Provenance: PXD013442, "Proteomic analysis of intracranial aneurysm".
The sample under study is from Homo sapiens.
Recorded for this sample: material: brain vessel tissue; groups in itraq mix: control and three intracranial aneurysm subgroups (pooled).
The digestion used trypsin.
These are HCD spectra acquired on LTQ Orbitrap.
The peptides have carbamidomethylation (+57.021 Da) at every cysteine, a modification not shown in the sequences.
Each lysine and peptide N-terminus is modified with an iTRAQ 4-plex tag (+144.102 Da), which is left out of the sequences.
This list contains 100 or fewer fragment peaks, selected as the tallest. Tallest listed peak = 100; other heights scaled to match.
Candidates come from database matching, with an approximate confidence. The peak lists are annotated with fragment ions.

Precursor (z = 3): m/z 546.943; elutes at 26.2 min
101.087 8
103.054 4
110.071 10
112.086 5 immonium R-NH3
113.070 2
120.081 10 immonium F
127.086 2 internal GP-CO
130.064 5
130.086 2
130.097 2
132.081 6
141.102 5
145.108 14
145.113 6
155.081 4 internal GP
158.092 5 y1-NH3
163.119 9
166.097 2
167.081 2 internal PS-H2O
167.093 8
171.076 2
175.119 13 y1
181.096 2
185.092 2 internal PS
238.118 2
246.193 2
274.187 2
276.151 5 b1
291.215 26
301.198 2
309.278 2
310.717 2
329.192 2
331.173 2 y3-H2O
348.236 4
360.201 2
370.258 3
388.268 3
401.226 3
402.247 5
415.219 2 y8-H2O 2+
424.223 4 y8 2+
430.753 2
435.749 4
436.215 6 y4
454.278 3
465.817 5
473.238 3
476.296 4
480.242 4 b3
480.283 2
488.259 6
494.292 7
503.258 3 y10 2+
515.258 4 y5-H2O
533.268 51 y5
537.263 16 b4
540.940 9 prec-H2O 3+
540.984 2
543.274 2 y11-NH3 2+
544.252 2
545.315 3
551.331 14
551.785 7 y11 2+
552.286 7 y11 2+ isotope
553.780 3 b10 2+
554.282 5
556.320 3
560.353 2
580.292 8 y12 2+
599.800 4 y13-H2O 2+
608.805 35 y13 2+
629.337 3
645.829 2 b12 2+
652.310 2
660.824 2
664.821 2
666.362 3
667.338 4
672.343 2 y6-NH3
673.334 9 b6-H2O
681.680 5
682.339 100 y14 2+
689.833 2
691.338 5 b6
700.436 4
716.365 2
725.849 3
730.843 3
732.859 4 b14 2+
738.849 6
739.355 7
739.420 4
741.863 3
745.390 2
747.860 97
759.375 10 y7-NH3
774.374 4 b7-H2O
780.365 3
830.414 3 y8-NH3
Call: MFGGPGTASRPSSSR
Est. probability: 99%
Molecular formula: C65[13C]3H111N22[15N]O22S | Calculated mass: 1637.8066 Da | Explained intensity: 49% | Bonds covered: 11 of 14 | Protein match: Vimentin (VIM, P08670) | Organism: Homo sapiens | Precursor neutral mass: 1637.807 Da | Order not fixed by the main ion series: A8-R10